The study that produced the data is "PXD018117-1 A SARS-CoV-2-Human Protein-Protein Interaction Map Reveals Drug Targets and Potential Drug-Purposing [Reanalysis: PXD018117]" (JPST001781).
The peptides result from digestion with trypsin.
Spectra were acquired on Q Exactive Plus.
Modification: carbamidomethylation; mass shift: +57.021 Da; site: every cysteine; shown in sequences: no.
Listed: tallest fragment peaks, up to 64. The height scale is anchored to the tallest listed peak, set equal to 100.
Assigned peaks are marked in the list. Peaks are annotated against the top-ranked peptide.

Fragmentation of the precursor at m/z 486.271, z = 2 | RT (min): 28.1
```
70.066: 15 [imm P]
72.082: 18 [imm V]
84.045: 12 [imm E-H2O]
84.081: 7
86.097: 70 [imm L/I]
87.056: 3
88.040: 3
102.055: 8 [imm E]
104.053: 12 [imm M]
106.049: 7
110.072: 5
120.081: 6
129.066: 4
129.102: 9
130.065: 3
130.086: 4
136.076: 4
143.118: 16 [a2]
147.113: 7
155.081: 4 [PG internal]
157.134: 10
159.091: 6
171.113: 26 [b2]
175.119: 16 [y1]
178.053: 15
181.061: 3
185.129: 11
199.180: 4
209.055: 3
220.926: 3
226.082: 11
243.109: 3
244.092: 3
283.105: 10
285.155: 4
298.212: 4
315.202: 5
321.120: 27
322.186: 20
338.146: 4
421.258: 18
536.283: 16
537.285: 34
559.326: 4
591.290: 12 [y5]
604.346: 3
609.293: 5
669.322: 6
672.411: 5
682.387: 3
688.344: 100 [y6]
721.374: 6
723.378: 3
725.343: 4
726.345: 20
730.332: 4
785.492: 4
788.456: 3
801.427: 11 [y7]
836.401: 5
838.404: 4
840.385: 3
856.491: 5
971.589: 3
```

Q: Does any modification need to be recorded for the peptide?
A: No.

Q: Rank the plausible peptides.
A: {"AVLPGMVER": "95%"}

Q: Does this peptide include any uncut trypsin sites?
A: It has none.

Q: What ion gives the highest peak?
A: The peak at m/z 688.344 comes from y6, that is, the last 6 residues (PGMVER), charge 1+.